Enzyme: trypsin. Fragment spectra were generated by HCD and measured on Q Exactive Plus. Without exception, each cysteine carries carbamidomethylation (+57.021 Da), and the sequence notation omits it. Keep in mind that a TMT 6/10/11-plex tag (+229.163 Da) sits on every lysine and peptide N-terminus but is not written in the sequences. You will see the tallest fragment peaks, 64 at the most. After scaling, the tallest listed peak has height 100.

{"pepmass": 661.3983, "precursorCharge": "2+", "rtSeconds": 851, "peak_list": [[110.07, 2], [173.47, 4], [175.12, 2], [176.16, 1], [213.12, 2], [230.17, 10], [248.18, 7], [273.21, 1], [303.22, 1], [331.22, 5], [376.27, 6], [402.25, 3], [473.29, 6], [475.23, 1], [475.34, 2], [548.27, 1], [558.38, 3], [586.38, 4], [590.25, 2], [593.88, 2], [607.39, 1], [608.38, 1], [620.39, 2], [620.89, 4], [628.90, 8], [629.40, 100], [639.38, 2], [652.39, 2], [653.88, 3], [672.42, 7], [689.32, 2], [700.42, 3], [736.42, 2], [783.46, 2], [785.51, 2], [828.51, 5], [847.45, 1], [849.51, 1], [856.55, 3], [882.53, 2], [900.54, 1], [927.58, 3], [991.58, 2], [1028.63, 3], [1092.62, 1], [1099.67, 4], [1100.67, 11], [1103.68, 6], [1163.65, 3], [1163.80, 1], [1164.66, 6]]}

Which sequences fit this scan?
- TAAINM[Oxidation]VK [99%]

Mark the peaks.
mz,ion
629.40,p-CH4SO^2+
230.17,tag ion
672.42,a5
376.27,y1
473.29,b3
331.22,b1
586.38,b4
402.25,b2
558.38,a4
856.55,y6-CH4SO
700.42,b5
927.58,y7-CH4SO
785.51,y5-CH4SO
475.34,y2
736.42,y4
783.46,b6-CH4SO
882.53,b7-CH4SO
652.39,p-H2O^2+
991.58,y7
303.22,a1
847.45,b6
849.51,y5

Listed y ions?
y1, y2, y4, y5 and y7.

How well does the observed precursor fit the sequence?
-1.6 ppm, based on a calculated m/z of 661.3993.

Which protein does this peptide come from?
General negative regulator of transcription subunit 1 (CTHT_0042750, G0SAL9, Chaetomium thermophilum), residues 1249 to 1256.